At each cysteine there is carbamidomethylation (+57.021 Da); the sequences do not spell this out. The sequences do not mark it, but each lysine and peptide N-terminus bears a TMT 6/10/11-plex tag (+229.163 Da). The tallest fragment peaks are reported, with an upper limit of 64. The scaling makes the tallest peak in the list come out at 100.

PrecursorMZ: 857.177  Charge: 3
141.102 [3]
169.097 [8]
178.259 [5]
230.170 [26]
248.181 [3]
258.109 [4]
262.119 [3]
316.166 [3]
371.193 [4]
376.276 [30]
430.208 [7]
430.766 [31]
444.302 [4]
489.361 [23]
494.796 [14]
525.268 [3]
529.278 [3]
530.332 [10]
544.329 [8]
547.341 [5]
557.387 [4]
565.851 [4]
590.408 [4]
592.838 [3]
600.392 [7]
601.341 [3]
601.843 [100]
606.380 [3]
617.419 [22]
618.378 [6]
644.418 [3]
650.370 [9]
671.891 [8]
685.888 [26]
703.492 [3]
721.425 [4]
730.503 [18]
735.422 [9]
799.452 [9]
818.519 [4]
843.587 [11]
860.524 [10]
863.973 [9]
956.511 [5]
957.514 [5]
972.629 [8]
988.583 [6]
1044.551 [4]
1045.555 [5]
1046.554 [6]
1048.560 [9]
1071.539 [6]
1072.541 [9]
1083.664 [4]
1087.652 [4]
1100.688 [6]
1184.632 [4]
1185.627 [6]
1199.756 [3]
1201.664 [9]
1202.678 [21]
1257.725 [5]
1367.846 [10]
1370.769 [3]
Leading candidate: ASKDQVDPAVQELLQLK
Confidence in the match: near certain, 99%
Molecular formula: C106[13C]12H200N25[15N]3O34
Theoretical neutral mass: 2568.5095 Da
Matched intensity: 72%
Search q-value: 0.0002
Precursor neutral mass: 2568.509 Da
Ion assignments: 601.843 = b7^2, 430.766 = b4^2, 376.276 = y1, 230.170 = whole tag, 685.888 = b9^2, 489.361 = y2, 617.419 = y3, 1202.678 = b7, 730.503 = y4, 494.796 = b5^2, 843.587 = y5, 1367.846 = y10, 860.524 = b4, 650.370 = b8^2, 735.422 = b10^2, 799.452 = b11^2, 863.973 = b12^2, 169.097 = PA internal, 544.329 = b6^2, 972.629 = y6, 1100.688 = y7, 988.583 = b5, 1087.652 = b6, 1083.664 = y7-NH3, 258.109 = QE internal, 371.193 = QEL internal, 1370.769 = b9, 1199.756 = y8, 592.838 = b7-H2O^2, 141.102 = PA-CO internal, 525.268 = PAVQE internal
Likely interfering peptide: TILSNQTVDIPENVDITLK, 3+, precursor 857.83. Ions: 444.302 = b2, 557.387 = b3, 590.408 = y3, 644.418 = b4, 703.492 = y4, 818.519 = y5, 1201.664 = b9, 1257.725 = y9

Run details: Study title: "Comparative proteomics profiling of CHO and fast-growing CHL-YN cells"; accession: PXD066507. Organism(s): Cricetulus griseus. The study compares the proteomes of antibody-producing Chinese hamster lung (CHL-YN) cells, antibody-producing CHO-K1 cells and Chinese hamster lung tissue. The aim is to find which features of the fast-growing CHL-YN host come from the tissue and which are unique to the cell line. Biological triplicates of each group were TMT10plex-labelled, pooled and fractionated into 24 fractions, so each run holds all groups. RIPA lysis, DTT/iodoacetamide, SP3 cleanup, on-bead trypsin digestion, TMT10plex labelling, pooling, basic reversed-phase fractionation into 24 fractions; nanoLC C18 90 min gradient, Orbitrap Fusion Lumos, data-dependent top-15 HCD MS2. The sample: tmt channels: CHO-K1-IgG cells, CHL-YN-IgG cells, lung tissue (triplicates); fraction: 12. Proteins were proteolysed with trypsin. Mass spectrometer: Orbitrap Fusion Lumos. Fragmentation method: HCD.